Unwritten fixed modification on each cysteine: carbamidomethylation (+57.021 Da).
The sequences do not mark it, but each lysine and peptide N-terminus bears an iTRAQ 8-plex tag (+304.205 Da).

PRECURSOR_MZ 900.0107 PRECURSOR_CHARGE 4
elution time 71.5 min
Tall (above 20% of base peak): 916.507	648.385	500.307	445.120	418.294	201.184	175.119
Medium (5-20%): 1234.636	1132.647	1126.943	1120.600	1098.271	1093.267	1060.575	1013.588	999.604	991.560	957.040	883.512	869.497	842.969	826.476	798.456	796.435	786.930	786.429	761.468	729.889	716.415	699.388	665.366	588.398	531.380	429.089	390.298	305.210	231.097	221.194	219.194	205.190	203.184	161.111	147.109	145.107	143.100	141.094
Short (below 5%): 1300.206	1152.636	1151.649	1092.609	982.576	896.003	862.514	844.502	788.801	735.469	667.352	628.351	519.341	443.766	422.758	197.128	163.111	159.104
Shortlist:
1) ITELTEENVKFIIENTDLAVANSIRR [99%]
Modifications: only the fixed ones
Chemical formula: C144[13C]14H266N42[15N]2O50
Theoretical neutral mass: 3596.0035 Da
Matched intensity: 55%
Protein match: DNA-directed RNA polymerase II subunit RPB3 (Polr2c, A0A8I6G683)
Neutral mass: 3596.014 Da
Annotated peaks:
175.119,y1
231.097,internal TE
305.210,tag ion
390.298,a1
418.294,b1
443.766,y8++
500.307,y9++
519.341,b2
628.351,y5-NH3
648.385,b3
665.366,y12++
699.388,y6-NH3
716.415,y6
729.889,y13++
761.468,b4
786.429,y14++
786.930,y14++ isotope
798.456,y7-NH3
826.476,y19+++
842.969,y15++
844.502,b5-H2O
862.514,b5
869.497,y20+++
883.512,b10++
916.507,y16++
957.040,b11++
982.576,y9-NH3
991.560,b6
999.604,y9
1013.588,b12++
1060.575,y25+++
1092.609,a7
1120.600,b7
1132.647,y17++
1234.636,b8

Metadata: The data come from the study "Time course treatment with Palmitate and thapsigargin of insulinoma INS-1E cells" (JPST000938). Organism: Rattus rattus. Experimental condition: material: INS-1E insulinoma cells; strain: INS-1E. Cleavage enzyme: trypsin. Data were collected with HCD fragmentation on LTQ Orbitrap Velos.